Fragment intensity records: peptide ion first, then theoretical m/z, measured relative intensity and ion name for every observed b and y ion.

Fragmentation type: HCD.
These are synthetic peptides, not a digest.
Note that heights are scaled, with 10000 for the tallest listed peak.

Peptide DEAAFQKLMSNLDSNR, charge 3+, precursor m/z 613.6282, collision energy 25
175.119 / 300 = y1
245.077 / 7998 = b2
302.656 / 200 = y5 2+
316.114 / 5400 = b3
359.678 / 300 = y6 2+
376.194 / 1300 = y3
387.151 / 2900 = b4
395.690 / 500 = b7 2+
403.194 / 800 = y7 2+
452.232 / 700 = b8 2+
468.714 / 400 = y8 2+
491.221 / 5000 = y4
517.752 / 400 = b9 2+
534.219 / 600 = b5
561.268 / 400 = b10 2+
589.303 / 2200 = y10 2+
604.305 / 2200 = y5
618.290 / 600 = b11 2+
653.333 / 3000 = y11 2+
662.278 / 400 = b6
674.832 / 1100 = b12 2+
718.348 / 2300 = y6
726.867 / 8999 = y12 2+
732.345 / 100 = b13 2+
762.385 / 8101 = y13 2+
790.373 / 900 = b7
797.904 / 10000 = y14 2+
805.380 / 2900 = y7
903.457 / 1300 = b8
936.420 / 1000 = y8
1034.498 / 700 = b9
1049.504 / 400 = y9
1121.530 / 200 = b10
1235.573 / 300 = b11

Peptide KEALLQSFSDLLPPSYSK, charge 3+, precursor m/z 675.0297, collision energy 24
339.676 / 2700 = y6 2+
396.219 / 300 = y7 2+
442.266 / 400 = b4
502.774 / 200 = b9 2+
555.350 / 500 = b5
560.288 / 1400 = b10 2+
581.293 / 400 = y5
616.830 / 2200 = b11 2+
673.372 / 900 = b12 2+
678.346 / 10000 = y6
683.409 / 400 = b6
770.441 / 200 = b7
791.430 / 1400 = y7
904.514 / 300 = y8
917.509 / 200 = b8
1019.541 / 300 = y9
1106.573 / 400 = y10
1119.568 / 900 = b10
1232.652 / 1300 = b11
1345.736 / 500 = b12

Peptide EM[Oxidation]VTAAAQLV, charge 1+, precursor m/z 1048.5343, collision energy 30
277.085 / 7974 = b2
376.154 / 4177 = b3
477.201 / 3672 = b4
548.238 / 4810 = b5
619.276 / 10000 = b6
690.313 / 8101 = b7
818.371 / 2152 = b8

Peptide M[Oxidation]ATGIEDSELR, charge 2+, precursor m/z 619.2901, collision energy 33
175.119 / 2800 = y1
219.080 / 9800 = b2
288.203 / 1400 = y2
320.127 / 1400 = b3
377.149 / 900 = b4
417.246 / 400 = y3
431.219 / 200 = y7 2+
490.233 / 400 = b5
504.278 / 4199 = y4
510.254 / 400 = y9 2+
748.347 / 8799 = y6
861.431 / 2400 = y7
918.453 / 10000 = y8
1019.500 / 8701 = y9
1090.537 / 1801 = y10

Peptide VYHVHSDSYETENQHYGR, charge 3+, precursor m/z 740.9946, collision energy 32
175.119 / 700 = y1
232.140 / 2200 = y2
266.635 / 1000 = y4 2+
387.686 / 1300 = y6 2+
395.204 / 3799 = y3
400.198 / 8701 = b3
463.212 / 1600 = b8 2+
499.266 / 2200 = b4
502.731 / 1600 = y8 2+
532.263 / 3701 = y4
544.743 / 1100 = b9 2+
567.252 / 400 = y9 2+
609.265 / 1801 = b10 2+
636.325 / 800 = b5
659.789 / 800 = b11 2+
660.321 / 1500 = y5
692.300 / 1100 = y11 2+
774.364 / 3501 = y6
781.331 / 200 = b13 2+
793.329 / 1600 = y13 2+
838.384 / 1000 = b7
861.859 / 10000 = y14 2+
903.407 / 2900 = y7
911.393 / 2900 = y15 2+
913.890 / 300 = b15 2+
925.416 / 900 = b8
979.922 / 1500 = y16 2+
1004.454 / 3899 = y8
1061.454 / 700 = y17 2+
1088.480 / 1100 = b9
1133.497 / 1300 = y9
1217.522 / 1500 = b10
1296.560 / 300 = y10
1383.592 / 400 = y11
1447.612 / 200 = b12
1585.651 / 1000 = y13

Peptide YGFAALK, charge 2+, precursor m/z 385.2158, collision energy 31
147.113 / 3401 = y1
221.092 / 2300 = b2
260.197 / 4500 = y2
275.173 / 200 = y5 2+
331.234 / 3101 = y3
368.160 / 400 = b3
402.271 / 3701 = y4
439.198 / 200 = b4
549.340 / 2900 = y5
606.361 / 10000 = y6

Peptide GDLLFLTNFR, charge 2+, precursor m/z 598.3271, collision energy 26
173.056 / 100 = b2
175.119 / 200 = y1
286.140 / 5200 = b3
322.187 / 300 = y2
399.224 / 1400 = b4
436.230 / 900 = y3
455.761 / 200 = y7 2+
512.303 / 200 = y8 2+
537.278 / 3000 = y4
546.292 / 900 = b5
650.362 / 5000 = y5
659.376 / 300 = b6
797.430 / 10000 = y6
910.515 / 2000 = y7
1023.599 / 100 = y8

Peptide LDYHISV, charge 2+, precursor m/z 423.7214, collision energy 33
118.086 / 4399 = y1
205.118 / 4399 = y2
229.118 / 1700 = b2
455.261 / 3501 = y4
529.241 / 10000 = b4
618.325 / 1700 = y5
642.325 / 500 = b5
729.357 / 600 = b6
733.352 / 2300 = y6